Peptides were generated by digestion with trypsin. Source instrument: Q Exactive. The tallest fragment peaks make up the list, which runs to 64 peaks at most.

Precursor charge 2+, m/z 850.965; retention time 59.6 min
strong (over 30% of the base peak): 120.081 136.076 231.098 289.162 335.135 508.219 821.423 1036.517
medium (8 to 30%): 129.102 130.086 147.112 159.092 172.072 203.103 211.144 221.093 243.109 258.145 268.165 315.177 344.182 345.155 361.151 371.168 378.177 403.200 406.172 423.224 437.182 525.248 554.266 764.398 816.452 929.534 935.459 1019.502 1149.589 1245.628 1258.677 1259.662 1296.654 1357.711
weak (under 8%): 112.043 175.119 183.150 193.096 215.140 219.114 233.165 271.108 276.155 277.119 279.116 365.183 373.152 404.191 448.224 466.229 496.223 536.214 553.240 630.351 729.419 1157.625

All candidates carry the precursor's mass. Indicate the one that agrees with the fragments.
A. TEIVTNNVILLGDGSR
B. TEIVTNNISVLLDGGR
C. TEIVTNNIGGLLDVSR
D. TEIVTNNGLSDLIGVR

Answer: B (TEIVTNNISVLLDGGR).

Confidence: 0.99
Peak labels:
m/z 175.119: y1
m/z 203.103: a2
m/z 231.098: b2
m/z 289.162: y3
m/z 344.182: b3
m/z 404.191: y4
m/z 630.351: y6
m/z 729.419: y7
m/z 816.452: y8
m/z 929.534: y9
m/z 1157.625: y11
m/z 1258.677: y12